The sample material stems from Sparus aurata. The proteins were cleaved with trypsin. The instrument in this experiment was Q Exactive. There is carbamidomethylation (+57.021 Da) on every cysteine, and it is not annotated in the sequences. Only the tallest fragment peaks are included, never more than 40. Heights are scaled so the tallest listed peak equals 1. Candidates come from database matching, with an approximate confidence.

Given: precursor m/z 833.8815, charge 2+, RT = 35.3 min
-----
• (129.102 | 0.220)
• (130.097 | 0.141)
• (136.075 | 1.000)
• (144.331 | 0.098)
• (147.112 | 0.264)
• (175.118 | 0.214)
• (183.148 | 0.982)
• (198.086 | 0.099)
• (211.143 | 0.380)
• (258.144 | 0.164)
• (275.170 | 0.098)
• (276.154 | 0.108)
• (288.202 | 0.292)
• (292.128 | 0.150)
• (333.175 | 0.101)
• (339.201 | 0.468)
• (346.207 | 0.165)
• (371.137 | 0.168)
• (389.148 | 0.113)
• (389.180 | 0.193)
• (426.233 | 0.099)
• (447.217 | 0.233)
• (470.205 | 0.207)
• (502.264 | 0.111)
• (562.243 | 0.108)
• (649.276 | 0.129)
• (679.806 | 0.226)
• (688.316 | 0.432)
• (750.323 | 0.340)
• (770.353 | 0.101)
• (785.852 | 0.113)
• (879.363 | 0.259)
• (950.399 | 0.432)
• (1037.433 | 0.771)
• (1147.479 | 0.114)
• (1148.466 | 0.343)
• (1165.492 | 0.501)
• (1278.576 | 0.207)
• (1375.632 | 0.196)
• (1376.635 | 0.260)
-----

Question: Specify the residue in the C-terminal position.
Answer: Residue: lysine (K).

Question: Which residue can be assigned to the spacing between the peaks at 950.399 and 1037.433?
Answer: The residue matching the gap of 87.034 is serine (S), residue mass 87.032.

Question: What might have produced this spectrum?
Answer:
- AGYPIQSAETSDNGEK (confident, 99%)

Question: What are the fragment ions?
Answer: y(1)-H2O (129.102); imm Y (136.075); y(1) (147.112); int(PI-CO) (183.148); int(PI) (211.143); y(2)-H2O (258.144); y(2) (276.154); b(3) (292.128); y(3) (333.175); int(PIQ) (339.201); b(4) (389.180); int(PIQS) (426.233); y(4) (447.217); b(5) (502.264); y(5) (562.243); y(6) (649.276); y(13)-NH3++ (679.806); y(13)++ (688.316); y(7) (750.323); y(8) (879.363); y(9) (950.399); y(10) (1037.433); y(11)-H2O (1147.479); y(11)-NH3 (1148.466); y(11) (1165.492); y(12) (1278.576); y(13) (1375.632); y(13) isotope (1376.635)

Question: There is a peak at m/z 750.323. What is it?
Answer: Assignment for m/z 750.323: y(7), i.e. the last 7 residues (TSDNGEK), charge 1+.

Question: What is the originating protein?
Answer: Zinc finger CCCH-type containing 11A (zc3h11a, A0A671UBU3), residues 241 to 256.

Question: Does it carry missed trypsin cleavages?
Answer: Count: 0.